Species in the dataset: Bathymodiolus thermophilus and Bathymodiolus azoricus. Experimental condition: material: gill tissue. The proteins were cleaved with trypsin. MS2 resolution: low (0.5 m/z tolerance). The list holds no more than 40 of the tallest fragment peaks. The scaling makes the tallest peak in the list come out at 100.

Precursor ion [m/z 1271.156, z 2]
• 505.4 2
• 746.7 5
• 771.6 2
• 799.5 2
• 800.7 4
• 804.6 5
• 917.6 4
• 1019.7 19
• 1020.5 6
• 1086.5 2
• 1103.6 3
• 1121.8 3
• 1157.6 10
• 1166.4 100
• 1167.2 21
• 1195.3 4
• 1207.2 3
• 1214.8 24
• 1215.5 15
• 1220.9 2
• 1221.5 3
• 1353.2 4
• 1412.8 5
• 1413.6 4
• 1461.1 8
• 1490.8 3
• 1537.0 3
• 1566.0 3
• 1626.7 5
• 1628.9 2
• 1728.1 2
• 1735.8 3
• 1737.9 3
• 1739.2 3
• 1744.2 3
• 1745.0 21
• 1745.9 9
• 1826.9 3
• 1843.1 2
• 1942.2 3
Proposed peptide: NPPPVPPVPPVTEGFVINGENAGDK (confidence 90%)
PTMs: none | Chemical formula: C115H177N29O36 | Backbone bonds with an ion: 6 of 24
Explained peaks:
• 505.4 2 b5
• 746.7 5 ?
• 771.6 2 ?
• 799.5 2 ?
• 800.7 4 ?
• 804.6 5 y8
• 917.6 4 y9
• 1019.7 19 ?
• 1020.5 6 ?
• 1086.5 2 ?
• 1103.6 3 ?
• 1121.8 3 ?
• 1157.6 10 ?
• 1166.4 100 ?
• 1167.2 21 ?
• 1195.3 4 ?
• 1207.2 3 ?
• 1214.8 24 ?
• 1215.5 15 ?
• 1220.9 2 y12
• 1221.5 3 ?
• 1353.2 4 ?
• 1412.8 5 ?
• 1413.6 4 ?
• 1461.1 8 ?
• 1490.8 3 ?
• 1537.0 3 ?
• 1566.0 3 ?
• 1626.7 5 ?
• 1628.9 2 y16-H2O
• 1728.1 2 ?
• 1735.8 3 ?
• 1737.9 3 ?
• 1739.2 3 ?
• 1744.2 3 y17
• 1745.0 21 ?
• 1745.9 9 ?
• 1826.9 3 ?
• 1843.1 2 y18
• 1942.2 3 ?